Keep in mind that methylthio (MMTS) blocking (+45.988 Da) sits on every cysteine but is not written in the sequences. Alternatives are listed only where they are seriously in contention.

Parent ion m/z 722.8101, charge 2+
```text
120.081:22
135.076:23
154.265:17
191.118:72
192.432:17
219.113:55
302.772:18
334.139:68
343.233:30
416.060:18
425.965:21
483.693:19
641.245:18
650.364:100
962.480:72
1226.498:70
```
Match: AFDCPETEYPVK - 90%
Theoretical neutral mass: 1443.6050 Da
Precursor error: +0.4 ppm
Bonds covered: 4 of 11
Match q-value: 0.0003
Protein match: Nardilysin (NRDC, O43847)
Location: 671-682
Identified fragments: [(343.233, "y_3 +PVK"), (962.480, "y_8"), (1226.498, "y_10 +DC"), (219.113, "b_2 +AF"), (334.139, "b_3 +D"), (191.118, "a_2"), (120.081, "F immonium")]

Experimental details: Sample source (organism): Homo sapiens. Conditions of this sample: strain: HEK293T; material: whole-cell lysate; extract: none (whole-cell digest); pool: Control-PEROXO and HA-PEROXO cells combined, high pH fractionated. Digestion: trypsin. Analysis was carried out on Q Exactive HF-X.